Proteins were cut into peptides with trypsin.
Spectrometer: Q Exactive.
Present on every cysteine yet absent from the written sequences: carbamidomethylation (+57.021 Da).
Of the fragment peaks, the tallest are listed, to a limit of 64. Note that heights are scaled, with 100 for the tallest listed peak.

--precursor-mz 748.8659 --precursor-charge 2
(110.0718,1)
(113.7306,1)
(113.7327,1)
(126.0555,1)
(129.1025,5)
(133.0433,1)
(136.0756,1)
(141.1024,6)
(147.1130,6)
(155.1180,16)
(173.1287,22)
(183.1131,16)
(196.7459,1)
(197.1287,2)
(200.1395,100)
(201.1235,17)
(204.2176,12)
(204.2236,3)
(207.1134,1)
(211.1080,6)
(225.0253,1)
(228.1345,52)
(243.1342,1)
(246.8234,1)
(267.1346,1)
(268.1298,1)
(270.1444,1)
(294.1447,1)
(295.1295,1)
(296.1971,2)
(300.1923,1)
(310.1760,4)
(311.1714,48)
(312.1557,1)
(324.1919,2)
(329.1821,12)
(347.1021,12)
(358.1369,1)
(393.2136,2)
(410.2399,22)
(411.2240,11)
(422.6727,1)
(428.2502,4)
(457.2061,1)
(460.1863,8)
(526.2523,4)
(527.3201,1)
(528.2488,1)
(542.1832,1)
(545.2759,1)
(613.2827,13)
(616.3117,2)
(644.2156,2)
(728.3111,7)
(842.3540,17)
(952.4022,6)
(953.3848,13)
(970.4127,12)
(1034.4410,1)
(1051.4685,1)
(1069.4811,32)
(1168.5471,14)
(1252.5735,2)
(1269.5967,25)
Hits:
#1 NITVVQNDSDTYK: 0.99
Modified residues: none; Elemental formula: C63H101N17O25; Error: +1.2 ppm; Order not shown by the fragments: N1-I2
Fragment assignments: 129.1025 [y1-H2O]; 136.0756 [Imm-Y]; 147.1130 [y1]; 173.1287 [internal-TV-CO]; 183.1131 [internal-TV-H2O]; 200.1395 [a2]; 201.1235 [internal-TV]; 211.1080 [b2-NH3]; 228.1345 [b2]; 300.1923 [internal-TVV]; 310.1760 [y2]; 311.1714 [b3-H2O]; 312.1557 [b3-NH3]; 329.1821 [b3]; 358.1369 [internal-QND]; 393.2136 [y3-H2O]; 410.2399 [b4-H2O]; 411.2240 [y3]; 428.2502 [b4]; 457.2061 [internal-VQND]; 526.2523 [y4]; 527.3201 [b5]; 613.2827 [y5]; 728.3111 [y6]; 842.3540 [y7]; 952.4022 [y8-H2O]; 953.3848 [y8-NH3]; 970.4127 [y8]; 1051.4685 [y9-H2O]; 1069.4811 [y9]; 1168.5471 [y10]; 1252.5735 [y11-NH3]; 1269.5967 [y11]